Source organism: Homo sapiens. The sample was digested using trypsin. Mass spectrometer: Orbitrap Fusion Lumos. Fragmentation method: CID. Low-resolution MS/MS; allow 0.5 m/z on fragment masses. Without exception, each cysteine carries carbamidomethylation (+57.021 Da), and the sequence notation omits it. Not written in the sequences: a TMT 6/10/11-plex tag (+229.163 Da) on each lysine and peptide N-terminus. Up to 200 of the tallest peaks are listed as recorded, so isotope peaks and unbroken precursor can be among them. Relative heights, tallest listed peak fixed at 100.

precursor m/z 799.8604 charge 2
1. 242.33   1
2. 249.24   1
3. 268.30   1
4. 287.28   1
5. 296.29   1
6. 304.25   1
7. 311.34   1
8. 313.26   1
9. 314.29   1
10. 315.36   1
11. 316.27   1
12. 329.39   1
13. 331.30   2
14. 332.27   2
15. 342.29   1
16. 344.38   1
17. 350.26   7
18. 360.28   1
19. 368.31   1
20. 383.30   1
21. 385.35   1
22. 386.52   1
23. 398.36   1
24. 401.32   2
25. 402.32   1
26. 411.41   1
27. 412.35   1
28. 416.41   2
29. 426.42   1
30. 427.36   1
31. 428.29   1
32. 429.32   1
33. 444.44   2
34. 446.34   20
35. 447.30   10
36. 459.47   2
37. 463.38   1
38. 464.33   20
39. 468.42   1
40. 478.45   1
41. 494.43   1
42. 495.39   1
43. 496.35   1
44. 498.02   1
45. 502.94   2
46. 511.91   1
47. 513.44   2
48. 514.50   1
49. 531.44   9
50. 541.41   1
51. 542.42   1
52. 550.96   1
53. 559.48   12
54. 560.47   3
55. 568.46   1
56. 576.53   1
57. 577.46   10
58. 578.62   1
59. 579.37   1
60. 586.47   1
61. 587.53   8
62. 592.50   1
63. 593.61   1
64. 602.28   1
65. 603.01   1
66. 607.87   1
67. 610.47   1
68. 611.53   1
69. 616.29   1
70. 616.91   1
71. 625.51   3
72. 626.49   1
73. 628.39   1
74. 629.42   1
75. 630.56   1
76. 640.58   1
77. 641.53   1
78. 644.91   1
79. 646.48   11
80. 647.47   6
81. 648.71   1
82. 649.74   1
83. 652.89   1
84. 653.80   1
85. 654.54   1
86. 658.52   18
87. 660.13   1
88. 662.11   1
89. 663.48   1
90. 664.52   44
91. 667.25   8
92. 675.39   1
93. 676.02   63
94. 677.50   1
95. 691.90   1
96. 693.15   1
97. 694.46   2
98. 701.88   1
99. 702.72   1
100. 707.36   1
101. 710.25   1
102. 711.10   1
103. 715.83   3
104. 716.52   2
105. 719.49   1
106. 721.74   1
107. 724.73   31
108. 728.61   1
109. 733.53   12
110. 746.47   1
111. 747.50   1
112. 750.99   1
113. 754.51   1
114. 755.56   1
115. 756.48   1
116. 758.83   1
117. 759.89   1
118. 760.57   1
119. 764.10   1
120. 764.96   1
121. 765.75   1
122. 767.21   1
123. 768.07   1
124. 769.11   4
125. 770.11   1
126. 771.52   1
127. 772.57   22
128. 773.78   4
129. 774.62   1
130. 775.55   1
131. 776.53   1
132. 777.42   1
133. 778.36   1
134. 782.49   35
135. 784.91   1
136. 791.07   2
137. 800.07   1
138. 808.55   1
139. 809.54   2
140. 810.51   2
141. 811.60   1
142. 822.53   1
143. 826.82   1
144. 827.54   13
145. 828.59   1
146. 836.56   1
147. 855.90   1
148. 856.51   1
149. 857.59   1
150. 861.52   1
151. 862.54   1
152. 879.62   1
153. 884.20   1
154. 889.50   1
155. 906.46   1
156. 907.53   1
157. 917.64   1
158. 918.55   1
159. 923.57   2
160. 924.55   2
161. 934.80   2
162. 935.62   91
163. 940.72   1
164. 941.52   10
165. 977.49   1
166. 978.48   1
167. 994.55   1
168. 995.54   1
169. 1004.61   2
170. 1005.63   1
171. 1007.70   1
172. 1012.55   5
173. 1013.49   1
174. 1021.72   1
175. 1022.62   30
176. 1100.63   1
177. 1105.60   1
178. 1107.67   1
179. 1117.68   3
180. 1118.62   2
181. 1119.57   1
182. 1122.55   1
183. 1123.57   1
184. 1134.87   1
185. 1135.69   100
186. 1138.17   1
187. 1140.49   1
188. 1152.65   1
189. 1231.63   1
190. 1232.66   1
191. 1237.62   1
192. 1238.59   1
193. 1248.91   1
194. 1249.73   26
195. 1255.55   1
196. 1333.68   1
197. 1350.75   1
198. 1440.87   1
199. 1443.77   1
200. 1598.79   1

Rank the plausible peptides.
NDQANYSLNTDD
Match confidence: near certain, 99%
Other contenders: none

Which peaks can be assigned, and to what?
350.26 is y3; 446.34 is y4-H2O; 459.47 is b2; 464.33 is y4; 559.48 is a3; 577.46 is y5; 578.62 is y5 isotope; 587.53 is b3; 646.48 is y6-H2O; 658.52 is b4; 664.52 is y6; 772.57 is b5; 809.54 is y7-H2O; 810.51 is y7-H2O isotope; 827.54 is y7; 828.59 is y7 isotope; 935.62 is b6; 941.52 is y8; 1012.55 is y9; 1013.49 is y9 isotope; 1022.62 is b7; 1117.68 is b8-H2O; 1135.69 is b8; 1249.73 is b9

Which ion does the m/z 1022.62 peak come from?
mz=1022.62; ion=b7; description=the first 7 residues (NDQANYS), charge 1+

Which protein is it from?
Adenosine deaminase (ADA, P00813), residues 285 to 296.

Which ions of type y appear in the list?
y3, y4, y5, y6, y7, y8 and y9.